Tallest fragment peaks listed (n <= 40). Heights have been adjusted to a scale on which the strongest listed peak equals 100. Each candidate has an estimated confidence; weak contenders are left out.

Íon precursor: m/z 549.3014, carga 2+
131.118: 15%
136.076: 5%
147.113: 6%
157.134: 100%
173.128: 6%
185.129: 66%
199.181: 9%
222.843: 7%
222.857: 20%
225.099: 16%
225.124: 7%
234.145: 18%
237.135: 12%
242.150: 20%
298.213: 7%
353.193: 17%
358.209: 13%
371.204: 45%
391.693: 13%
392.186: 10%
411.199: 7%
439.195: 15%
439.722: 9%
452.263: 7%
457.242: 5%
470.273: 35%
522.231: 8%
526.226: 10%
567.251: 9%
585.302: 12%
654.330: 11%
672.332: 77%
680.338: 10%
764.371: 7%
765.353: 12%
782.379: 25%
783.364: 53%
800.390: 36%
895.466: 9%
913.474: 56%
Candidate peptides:
1) ALLQSDVHSK - 99%
Modified residues: none | Theoretical neutral mass: 1096.5877 Da | Bonds covered: 8 of 9 | Source protein: SAL1 phosphatase (KK1_027965, A0A151S641) | Location: 154-163 | Species: Cajanus cajan
Annotated peaks:
157.134  a2
672.332  y6
185.129  b2
913.474  y8
783.364  y7-NH3
371.204  y3
800.390  y7
470.273  y4
782.379  y7-H2O
242.150  internal LQ
234.145  y2
353.193  y3-H2O
225.099  internal HS
439.195  internal SDVH
391.693  y7-H2O^2
237.135  internal VH
585.302  y5
392.186  y7-NH3^2
895.466  y8-H2O
452.263  y4-H2O
298.213  b3
147.113  y1
457.242  y8^2

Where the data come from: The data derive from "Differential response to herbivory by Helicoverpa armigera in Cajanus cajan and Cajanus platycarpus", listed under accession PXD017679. The sample was obtained from Cajanus cajan. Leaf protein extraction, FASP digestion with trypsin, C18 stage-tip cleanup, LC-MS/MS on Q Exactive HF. Sample conditions: material: leaf. The peptides come from proteins digested with trypsin. Instrument used: Q Exactive HF.